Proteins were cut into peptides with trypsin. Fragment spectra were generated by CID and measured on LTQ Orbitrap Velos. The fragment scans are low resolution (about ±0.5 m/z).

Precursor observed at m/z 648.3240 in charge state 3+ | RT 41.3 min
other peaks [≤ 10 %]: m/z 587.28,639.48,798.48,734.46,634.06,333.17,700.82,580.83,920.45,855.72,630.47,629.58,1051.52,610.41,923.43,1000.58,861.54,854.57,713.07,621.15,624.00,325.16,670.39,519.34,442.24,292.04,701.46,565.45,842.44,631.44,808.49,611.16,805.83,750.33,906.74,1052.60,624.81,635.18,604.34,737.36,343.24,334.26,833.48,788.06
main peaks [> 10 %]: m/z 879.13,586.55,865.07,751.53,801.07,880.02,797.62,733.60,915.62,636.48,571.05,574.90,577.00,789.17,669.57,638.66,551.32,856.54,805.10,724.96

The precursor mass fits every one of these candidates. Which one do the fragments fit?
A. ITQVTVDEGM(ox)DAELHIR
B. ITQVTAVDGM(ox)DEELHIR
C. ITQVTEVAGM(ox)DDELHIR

Option C, ITQVTEVAGM(ox)DDELHIR.

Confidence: 99%
Annotation: y10^2 = 586.55; y15^2 = 865.07; y13^2 = 751.53; y14^2 = 801.07; y16^2 = 915.62; y11^2 = 636.48; y15^3 = 577.00; b12^2 = 638.66; y9^2 = 551.32; y12^2 = 700.82; b4 = 442.24; b8 = 842.44; b3 = 343.24